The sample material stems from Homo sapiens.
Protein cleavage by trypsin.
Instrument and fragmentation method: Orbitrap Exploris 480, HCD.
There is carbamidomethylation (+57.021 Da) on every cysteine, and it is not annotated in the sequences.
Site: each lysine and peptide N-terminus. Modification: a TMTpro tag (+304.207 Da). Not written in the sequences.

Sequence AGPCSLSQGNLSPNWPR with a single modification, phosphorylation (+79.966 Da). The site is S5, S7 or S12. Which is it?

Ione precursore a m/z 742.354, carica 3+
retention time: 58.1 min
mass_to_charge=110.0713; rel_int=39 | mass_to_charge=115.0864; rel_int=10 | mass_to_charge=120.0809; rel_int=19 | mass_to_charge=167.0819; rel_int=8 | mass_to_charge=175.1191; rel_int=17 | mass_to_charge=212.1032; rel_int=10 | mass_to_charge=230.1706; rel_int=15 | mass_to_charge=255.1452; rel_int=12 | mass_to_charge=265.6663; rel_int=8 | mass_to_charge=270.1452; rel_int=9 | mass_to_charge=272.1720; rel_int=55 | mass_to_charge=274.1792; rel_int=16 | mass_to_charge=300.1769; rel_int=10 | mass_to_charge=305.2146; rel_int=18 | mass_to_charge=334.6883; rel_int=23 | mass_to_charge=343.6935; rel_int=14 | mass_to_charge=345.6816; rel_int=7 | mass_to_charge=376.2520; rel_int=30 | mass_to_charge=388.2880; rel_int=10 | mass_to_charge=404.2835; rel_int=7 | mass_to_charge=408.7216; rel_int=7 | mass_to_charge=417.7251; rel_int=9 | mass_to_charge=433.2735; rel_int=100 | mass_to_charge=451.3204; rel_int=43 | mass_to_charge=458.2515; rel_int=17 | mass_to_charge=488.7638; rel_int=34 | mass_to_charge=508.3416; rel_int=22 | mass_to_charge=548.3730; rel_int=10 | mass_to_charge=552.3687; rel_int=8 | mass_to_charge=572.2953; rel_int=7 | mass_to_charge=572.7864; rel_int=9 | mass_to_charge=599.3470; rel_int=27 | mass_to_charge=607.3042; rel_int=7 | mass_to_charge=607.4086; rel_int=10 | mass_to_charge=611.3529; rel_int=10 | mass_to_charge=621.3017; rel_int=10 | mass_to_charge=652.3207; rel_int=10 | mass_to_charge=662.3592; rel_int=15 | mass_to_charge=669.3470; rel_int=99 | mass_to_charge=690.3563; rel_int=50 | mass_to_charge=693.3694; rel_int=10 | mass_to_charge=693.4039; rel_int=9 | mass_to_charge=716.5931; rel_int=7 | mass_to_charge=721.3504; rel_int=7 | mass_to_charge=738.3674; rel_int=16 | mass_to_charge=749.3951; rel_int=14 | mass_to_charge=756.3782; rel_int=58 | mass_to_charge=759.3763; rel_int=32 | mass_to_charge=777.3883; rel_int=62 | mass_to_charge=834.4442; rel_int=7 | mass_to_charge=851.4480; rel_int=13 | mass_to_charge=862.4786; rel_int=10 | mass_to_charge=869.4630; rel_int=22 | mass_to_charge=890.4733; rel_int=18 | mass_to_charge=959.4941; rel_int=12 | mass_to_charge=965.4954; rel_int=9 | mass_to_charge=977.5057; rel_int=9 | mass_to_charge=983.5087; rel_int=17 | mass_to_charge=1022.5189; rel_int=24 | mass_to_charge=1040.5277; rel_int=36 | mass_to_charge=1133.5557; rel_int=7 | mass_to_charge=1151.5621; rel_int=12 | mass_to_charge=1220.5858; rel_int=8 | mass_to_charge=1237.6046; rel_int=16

The position is S7, as in AGPCSLS[+79.9663]QGNLSPNWPR. The fragment evidence, b5 at 777.3883 and b6 at 890.4733, agrees with S7 but not with S5. What is seen for y6 at 756.3782, y7 at 869.4630 and y9 at 1040.5277 fits S7 and does not fit S12.

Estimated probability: 0.99
Assigned peaks:
433.2735 → b2
669.3470 → y5
777.3883 → b5
756.3782 → y6
272.1720 → y2
690.3563 → b4
1040.5277 → y9
759.3763 → b5-18
376.2520 → b1
1022.5189 → y9-18
869.4630 → y7
305.2146 → cleaved tag
890.4733 → b6
983.5087 → y8
458.2515 → y3
175.1191 → y1
738.3674 → y6-18
1237.6046 → y11-98
662.3592 → a4
749.3951 → a5
851.4480 → y7-18
1151.5621 → y10-17
255.1452 → y2-17
959.4941 → b7-98
212.1032 → PN internal
862.4786 → a6
652.3207 → y5-17
965.4954 → y8-18
572.2953 → y4